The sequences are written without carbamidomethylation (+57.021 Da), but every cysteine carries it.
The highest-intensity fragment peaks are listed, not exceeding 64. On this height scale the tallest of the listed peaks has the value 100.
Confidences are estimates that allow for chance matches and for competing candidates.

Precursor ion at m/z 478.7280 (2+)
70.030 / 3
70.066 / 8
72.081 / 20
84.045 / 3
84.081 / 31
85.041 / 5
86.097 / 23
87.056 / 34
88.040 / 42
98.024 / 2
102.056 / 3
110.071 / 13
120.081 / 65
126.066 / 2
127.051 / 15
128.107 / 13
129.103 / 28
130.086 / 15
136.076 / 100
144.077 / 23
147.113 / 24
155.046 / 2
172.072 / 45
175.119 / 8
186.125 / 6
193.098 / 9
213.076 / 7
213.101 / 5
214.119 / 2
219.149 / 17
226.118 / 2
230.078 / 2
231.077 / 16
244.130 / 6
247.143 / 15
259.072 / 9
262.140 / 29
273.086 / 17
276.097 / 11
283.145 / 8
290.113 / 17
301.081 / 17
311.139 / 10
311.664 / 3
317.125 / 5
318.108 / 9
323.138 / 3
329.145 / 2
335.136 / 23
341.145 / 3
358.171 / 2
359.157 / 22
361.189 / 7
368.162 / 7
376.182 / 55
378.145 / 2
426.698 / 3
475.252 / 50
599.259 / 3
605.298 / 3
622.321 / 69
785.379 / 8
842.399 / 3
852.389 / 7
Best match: NGYFVNDK (confident, 99%)
Modifications: none
Theoretical neutral mass: 955.4399 Da
Mass error: +1.6 ppm
Share of listed intensity explained: 77%
Backbone bonds with an ion: 7 of 7
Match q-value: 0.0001
Taxon: Dreissena polymorpha
Neutral mass: 955.441 Da
Peak identities: y1 147.113, y2 262.140, y3 376.182, y4 475.252, y5 622.321, y5^2 311.664, y6 785.379, y7 842.399, b2 172.072, b3 335.136, y1-H2O 129.103, y1-NH3 130.086, y2-H2O 244.130, y3-H2O 358.171, y3-NH3 359.157, y5-NH3 605.298, b2-NH3 155.046, b3-H2O 317.125, b3-NH3 318.108, a1 87.056, a2 144.077, internal VN-CO 186.125, internal VN 214.119, internal FV-CO 219.149, internal ND 230.078, internal FV 247.143, internal YF-CO 283.145, internal YF 311.139, internal VND 329.145, internal FVN 361.189, internal GYF 368.162, imm(V) 72.081, imm(K-NH3) 84.081, imm(D) 88.040, imm(F) 120.081, imm(Y) 136.076

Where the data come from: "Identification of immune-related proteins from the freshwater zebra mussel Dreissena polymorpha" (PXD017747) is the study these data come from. Origin (species): Dreissena polymorpha. Digest: trypsin. Spectra from Q Exactive HF.